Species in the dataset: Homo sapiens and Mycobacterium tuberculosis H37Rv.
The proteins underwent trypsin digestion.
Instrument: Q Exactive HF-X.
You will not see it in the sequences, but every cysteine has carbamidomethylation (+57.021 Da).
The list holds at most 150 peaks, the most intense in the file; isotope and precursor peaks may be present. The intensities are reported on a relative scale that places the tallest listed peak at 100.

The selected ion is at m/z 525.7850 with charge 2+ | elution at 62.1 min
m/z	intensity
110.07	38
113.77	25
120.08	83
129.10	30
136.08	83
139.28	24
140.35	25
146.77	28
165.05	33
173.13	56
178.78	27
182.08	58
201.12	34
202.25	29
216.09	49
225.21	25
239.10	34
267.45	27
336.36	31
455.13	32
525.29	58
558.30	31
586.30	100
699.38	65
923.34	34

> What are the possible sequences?
ISFTHLLGY
Estimated confidence: firm

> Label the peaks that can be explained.
110.07 [imm H]; 120.08 [imm F]; 136.08 [imm Y]; 173.13 [a2]; 182.08 [y1]; 201.12 [b2]; 239.10 [y2]; 558.30 [a5]; 586.30 [b5]; 699.38 [b6]

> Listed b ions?
b2, b5 and b6.

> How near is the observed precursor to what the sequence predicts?
We calculate m/z 525.7846, so the error is +0.8 ppm.

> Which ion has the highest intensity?
The peak at m/z 586.30 is assigned to b5, which represents the first 5 residues (ISFTH), charge 1+.

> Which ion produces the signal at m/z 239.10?
m/z 239.10 is labelled y2, which refers to the last 2 residues (GY), charge 1+.